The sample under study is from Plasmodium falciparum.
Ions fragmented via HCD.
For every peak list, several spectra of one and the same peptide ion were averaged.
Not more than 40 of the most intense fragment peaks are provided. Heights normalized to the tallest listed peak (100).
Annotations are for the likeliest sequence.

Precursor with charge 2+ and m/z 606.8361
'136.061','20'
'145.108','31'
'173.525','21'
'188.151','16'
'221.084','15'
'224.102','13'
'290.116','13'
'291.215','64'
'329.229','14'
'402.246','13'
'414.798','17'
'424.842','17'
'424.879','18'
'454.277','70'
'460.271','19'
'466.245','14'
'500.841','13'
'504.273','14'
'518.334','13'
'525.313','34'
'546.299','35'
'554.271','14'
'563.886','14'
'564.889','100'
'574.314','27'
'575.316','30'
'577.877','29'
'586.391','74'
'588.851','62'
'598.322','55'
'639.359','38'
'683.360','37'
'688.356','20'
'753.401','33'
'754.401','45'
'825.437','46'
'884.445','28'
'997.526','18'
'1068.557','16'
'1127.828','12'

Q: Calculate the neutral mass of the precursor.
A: 1211.658 Da, the result of (m/z minus 1.00728) times 2.

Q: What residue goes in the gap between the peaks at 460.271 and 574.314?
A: The observed gap, 114.043, agrees with the residue mass of asparagine (N), 114.043.

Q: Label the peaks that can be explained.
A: 291.215 y1 +K[iTRAQ4plex], 454.277 y2 +Y, 525.313 y3 +A, 639.359 y4 +N, 753.401 y5 +N, 884.445 y6 +M, 997.526 y7 +L, 329.229 b2 +[iTRAQ4plex]-AL, 460.271 b3 +M, 574.314 b4 +N, 688.356 b5 +N, 188.151 a1, 598.322 p-17^2+, 145.108 intact tag

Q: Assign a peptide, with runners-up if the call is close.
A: [iTRAQ4plex]-ALMNNAYK[iTRAQ4plex]
Probability: 0.99

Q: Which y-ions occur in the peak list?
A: y1, y2, y3, y4, y5, y6 and y7.